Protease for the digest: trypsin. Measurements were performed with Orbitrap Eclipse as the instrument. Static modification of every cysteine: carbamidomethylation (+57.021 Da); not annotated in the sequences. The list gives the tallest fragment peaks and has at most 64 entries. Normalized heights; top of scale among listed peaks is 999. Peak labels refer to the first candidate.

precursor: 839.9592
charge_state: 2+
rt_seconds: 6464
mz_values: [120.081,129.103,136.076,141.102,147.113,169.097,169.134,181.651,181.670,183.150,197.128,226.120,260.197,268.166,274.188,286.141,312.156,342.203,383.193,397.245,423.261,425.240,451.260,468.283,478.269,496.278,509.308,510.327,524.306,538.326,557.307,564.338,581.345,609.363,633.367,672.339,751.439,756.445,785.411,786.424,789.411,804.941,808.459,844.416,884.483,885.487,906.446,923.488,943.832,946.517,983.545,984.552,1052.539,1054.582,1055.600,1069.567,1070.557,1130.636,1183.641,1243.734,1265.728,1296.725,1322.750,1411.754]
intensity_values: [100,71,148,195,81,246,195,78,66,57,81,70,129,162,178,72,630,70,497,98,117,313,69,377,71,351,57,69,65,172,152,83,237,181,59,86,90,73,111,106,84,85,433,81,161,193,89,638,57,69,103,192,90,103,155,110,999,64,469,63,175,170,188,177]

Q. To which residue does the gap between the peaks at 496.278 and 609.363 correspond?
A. The peaks are 113.085 apart, matching leucine or isoleucine (L/I) with residue mass 113.084.

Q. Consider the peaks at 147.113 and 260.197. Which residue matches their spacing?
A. For a gap of 113.084, the match is leucine or isoleucine (L/I), with residue mass 113.084.

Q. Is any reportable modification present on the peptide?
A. Yes, record deamidation on N8.

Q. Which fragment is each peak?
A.
120.08	immonium F
129.10	y1-H2O
136.08	immonium Y
141.10	a2
147.11	y1
169.10	b2
169.13	internal-PV-CO
197.13	internal-PV
260.20	y2
268.17	b3
312.16	internal-PVD
342.20	internal-DLL
383.19	b4
423.26	y3
425.24	internal-PVDL
468.28	a5
478.27	b5-H2O
496.28	b5
524.31	y4
538.33	internal-PVDLL
609.36	b6
751.44	y7
808.46	y8
923.49	y9
1052.54	y10-H2O
1070.56	y10
1183.64	y11
1296.73	y12
1411.75	y13

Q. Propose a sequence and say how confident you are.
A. APVDLLFN[Deamidated]GGIGTYIK (0.99)

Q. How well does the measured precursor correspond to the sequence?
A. The m/z calculates to 839.9562, so the error is +3.6 ppm.

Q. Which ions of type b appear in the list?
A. b2, b3, b4, b5 and b6.